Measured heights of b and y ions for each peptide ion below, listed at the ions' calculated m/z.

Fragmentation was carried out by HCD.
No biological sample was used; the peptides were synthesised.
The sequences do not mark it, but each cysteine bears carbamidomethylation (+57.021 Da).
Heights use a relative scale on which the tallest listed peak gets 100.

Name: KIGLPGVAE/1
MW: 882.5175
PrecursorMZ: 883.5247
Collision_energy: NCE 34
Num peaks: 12
148.060 1 y1
219.098 5 y2
299.208 1 b3
318.166 3 y3
375.187 2 y4
412.292 14 b4
472.240 100 y5
509.345 3 b5
566.366 3 b6
585.324 4 y6
665.434 13 b7
736.472 6 b8

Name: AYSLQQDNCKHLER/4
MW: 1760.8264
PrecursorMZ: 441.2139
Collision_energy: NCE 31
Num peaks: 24
175.119 49 y1
235.108 39 b2
277.656 20 y4²⁺
304.162 29 y2
322.140 5 b3
341.703 5 y5²⁺
417.246 59 y3
421.719 22 y6²⁺
443.211 10 y10³⁺
478.740 54 y7²⁺
480.905 10 y11³⁺
509.916 17 y12³⁺
536.254 63 y8²⁺
554.305 100 y4
563.282 17 b5
600.283 54 y9²⁺
664.312 68 y10²⁺
682.399 29 y5
720.854 24 y11²⁺
764.370 17 y12²⁺
842.430 12 y6
956.473 15 y7
1071.500 17 y8
1199.559 5 y9

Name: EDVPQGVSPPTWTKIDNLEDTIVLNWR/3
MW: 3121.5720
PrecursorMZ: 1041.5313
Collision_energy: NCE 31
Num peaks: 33
175.119 8 y1
245.077 38 b2
344.145 7 b3
361.198 8 y2
475.241 18 y3
569.257 7 b5
588.325 25 y4
626.278 12 b6
687.394 32 y5
725.346 12 b7
761.880 3 b14²⁺
800.478 12 y6
812.378 5 b8
818.422 3 b15²⁺
864.968 7 y14²⁺
901.525 30 y7
915.491 11 y15²⁺
1008.531 5 y16²⁺
1016.552 26 y8
1107.581 10 y18²⁺
1145.595 29 y9
1156.108 100 y19²⁺
1199.624 74 y20²⁺
1249.158 5 y21²⁺
1258.679 10 y10
1277.669 27 y22²⁺
1341.698 4 y23²⁺
1372.722 14 y11
1381.698 3 b25²⁺
1390.224 14 y24²⁺
1487.749 14 y12
1600.833 7 y13
1829.976 3 y15

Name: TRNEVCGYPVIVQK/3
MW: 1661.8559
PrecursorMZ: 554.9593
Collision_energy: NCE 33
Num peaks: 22
147.113 8 y1
251.124 4 b4²⁺
275.171 14 y2
300.659 1 b5²⁺
342.226 38 y6²⁺
372.199 2 b3
374.240 22 y3
380.674 2 b6²⁺
409.185 3 b7²⁺
423.758 1 y7²⁺
487.324 26 y4
490.716 2 b8²⁺
501.242 35 b4
586.392 12 y5
600.310 30 b5
683.445 100 y6
760.341 9 b6
817.362 63 b7
846.508 3 y7
903.530 8 y8
980.425 18 b8
1063.560 4 y9